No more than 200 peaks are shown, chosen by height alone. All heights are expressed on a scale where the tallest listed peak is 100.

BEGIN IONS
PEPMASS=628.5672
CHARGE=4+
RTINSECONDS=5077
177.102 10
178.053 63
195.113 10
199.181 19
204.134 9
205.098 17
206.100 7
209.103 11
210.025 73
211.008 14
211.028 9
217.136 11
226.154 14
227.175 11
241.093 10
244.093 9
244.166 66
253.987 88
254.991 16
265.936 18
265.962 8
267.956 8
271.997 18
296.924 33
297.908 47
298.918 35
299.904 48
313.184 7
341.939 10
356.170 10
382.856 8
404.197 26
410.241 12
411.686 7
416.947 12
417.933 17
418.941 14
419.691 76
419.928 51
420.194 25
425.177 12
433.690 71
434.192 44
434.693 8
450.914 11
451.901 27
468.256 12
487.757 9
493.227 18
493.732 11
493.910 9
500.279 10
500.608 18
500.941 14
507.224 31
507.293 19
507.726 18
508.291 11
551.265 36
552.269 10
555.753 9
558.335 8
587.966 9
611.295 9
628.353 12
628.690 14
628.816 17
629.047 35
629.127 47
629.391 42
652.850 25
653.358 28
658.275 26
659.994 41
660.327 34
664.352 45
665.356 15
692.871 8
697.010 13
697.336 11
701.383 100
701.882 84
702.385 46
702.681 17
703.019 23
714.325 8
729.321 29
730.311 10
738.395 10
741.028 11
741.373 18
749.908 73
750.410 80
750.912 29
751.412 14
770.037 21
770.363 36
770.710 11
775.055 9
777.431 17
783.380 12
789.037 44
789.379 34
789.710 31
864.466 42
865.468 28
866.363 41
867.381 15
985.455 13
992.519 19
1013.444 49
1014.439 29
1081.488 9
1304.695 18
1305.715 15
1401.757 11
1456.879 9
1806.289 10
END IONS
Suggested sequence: GNQDKDAHFPPPSKQSLLFC[Carbamidomethyl]PK, 99%
Formula: C112H171N31O33S
Calculated monoisotopic mass: 2510.2376 Da
Share of listed intensity explained: 44%
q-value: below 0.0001
Precursor neutral mass: 2510.240 Da
Peak identities: y2-H2O (226.154), y2 (244.166), internal-PSK (313.184), internal-AHF (356.170), y3 (404.197), internal-PPSK (410.241), b8-NH3++ (425.177), b8++ (433.690), b8++ M+1 (434.192), b8++ M+2 (434.693), y8-H2O++ (487.757), y13+++ (500.279), b9++ (507.224), internal-PPPSK (507.293), b9++ M+1 (507.726), y4 (551.265), y4 M+1 (552.269), b10++ (555.753), y11++ (652.850), b6 (658.275), y5 (664.352), y5 M+1 (665.356), y12-NH3++ (692.871), y12++ (701.383), y12++ M+1 (701.882), y12++ M+2 (702.385), b7 (729.321), y13++ (749.908), y13++ M+1 (750.410), y13++ M+2 (750.912), y13++ M+3 (751.412), y6 (777.431), y7 (864.466), y7 M+1 (865.468), b8 (866.363), a9 (985.455), y8 (992.519), b9 (1013.444), b9 M+1 (1014.439), y11 (1304.695), y12 (1401.757)

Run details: Organisms in this study: Homo sapiens and Mus musculus. The protease used was trypsin. What were the spectra measured on? Q Exactive.